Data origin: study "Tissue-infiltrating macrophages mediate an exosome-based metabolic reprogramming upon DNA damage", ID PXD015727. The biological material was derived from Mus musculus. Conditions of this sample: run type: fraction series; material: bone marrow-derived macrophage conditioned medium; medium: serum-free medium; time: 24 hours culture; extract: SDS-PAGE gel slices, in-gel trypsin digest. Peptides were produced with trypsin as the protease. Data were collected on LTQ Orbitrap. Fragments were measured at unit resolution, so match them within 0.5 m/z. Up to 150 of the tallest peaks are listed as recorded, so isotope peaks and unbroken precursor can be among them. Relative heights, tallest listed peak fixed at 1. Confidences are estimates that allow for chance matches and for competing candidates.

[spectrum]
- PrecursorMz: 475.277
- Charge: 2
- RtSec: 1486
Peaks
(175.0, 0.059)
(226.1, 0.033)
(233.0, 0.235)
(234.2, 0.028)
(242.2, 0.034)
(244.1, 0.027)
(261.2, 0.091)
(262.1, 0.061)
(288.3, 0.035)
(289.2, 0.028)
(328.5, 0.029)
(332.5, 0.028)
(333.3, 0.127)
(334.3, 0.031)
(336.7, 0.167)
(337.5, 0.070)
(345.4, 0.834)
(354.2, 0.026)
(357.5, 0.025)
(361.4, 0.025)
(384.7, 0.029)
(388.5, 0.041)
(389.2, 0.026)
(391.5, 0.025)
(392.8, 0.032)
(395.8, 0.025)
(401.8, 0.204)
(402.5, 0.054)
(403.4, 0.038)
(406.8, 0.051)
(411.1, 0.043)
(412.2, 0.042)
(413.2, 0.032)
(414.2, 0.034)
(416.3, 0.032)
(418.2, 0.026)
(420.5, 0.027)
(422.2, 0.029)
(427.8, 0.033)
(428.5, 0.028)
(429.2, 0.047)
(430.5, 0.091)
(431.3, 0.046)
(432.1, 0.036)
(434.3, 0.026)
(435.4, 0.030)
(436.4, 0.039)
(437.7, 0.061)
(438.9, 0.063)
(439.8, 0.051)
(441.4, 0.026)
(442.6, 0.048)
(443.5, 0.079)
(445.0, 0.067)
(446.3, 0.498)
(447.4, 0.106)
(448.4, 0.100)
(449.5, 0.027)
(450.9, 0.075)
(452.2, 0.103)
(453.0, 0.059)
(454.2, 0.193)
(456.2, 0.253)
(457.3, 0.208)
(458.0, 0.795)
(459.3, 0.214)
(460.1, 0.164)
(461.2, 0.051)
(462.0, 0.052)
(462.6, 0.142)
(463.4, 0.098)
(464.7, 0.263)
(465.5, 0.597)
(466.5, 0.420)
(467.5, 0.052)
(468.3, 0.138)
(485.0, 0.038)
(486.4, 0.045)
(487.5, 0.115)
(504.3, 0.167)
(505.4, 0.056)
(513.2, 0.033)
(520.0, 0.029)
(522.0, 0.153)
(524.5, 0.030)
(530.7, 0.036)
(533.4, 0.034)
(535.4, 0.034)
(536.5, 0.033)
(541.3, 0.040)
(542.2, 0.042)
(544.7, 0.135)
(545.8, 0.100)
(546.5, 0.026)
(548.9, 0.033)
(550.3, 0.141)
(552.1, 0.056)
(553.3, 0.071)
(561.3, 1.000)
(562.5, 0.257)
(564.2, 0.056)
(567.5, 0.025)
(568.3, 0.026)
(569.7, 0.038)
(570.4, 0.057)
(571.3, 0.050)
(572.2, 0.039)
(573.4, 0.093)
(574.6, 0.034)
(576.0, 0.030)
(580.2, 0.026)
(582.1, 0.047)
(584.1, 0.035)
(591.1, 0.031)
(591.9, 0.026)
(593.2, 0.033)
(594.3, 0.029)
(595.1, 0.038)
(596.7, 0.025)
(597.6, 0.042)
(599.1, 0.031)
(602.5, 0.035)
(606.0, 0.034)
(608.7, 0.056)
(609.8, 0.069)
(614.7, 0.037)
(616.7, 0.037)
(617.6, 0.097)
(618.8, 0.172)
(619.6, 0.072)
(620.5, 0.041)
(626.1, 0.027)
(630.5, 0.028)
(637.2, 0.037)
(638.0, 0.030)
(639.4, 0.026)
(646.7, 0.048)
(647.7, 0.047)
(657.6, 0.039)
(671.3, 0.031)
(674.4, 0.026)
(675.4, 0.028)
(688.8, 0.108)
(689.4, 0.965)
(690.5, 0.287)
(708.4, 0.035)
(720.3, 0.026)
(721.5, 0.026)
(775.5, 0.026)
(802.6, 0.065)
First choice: FLKDLASR (prob. 99%)
Chemical formula: C43H72N12O12
Protein match: DNA repair nuclease/redox regulator APEX1 (Apex1, P28352)
Precursor neutral mass: 948.539 Da
Order taken from the database: A6-S7
Peak annotations: y1 = 175.0; y3 = 333.3; y4 = 446.3; y5 = 561.3; y6 = 689.4; y6 2+ = 345.4; y7 2+ = 401.8; b2 = 261.2; b4 = 504.3; b7 = 775.5; a2 = 233.0; y4 iso1 = 447.4; b4 iso1 = 505.4; y6 iso1 = 690.5